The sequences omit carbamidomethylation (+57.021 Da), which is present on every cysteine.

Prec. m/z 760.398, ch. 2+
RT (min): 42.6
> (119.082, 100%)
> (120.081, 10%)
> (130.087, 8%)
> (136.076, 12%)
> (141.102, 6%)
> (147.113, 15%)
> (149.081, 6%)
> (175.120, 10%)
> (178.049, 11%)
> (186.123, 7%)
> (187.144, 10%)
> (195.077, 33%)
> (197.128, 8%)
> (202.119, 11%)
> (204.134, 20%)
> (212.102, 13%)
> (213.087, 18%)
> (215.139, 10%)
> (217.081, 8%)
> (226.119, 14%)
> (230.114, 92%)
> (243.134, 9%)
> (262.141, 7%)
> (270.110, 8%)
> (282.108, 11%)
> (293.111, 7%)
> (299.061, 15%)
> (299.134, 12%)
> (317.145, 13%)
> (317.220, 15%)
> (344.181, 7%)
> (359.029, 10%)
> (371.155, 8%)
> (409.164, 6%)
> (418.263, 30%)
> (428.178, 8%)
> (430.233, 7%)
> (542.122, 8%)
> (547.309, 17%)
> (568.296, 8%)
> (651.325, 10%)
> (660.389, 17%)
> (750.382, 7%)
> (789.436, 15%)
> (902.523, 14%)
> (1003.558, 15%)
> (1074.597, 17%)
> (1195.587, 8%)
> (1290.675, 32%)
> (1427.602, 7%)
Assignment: TQSEATLEIETLGK
Probability correct: 0.99
Modifications: none; Chemical formula: C64H110N16O26; Share of listed intensity explained: 57%; Cleavages seen: 12 of 13; Precursor neutral mass: 1518.781 Da; Stretches of unproven order: T1-Q2
Identified fragments:
230.114 → b2
1290.675 → y12
418.263 → y4
204.134 → y2
213.087 → b2-NH3
547.309 → y5
1074.597 → y10
660.389 → y6
1003.558 → y9
789.436 → y7
147.113 → y1
317.220 → y3
902.523 → y8
317.145 → b3
212.102 → b2-H2O
299.134 → b3-H2O
202.119 → a2
215.139 → internal TL
187.144 → internal TL-CO
243.134 → internal LE
130.087 → y1-NH3
197.128 → internal TL-H2O
217.081 → internal SE
428.178 → b4-H2O
344.181 → internal TLE
186.123 → y2-H2O

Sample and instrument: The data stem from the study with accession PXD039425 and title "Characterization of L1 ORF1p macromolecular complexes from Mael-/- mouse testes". The sample was obtained from Mus musculus. Sample details: strain: C57BL/6; material: testis extract; genotype: Mael knockout; time: 3 months of age; treatment: anti-ORF1p immunoprecipitation; extract: 300 mM KCl wash; rnase treatment: none. The digest was prepared with trypsin. Spectra from Q Exactive, fragmentation method HCD.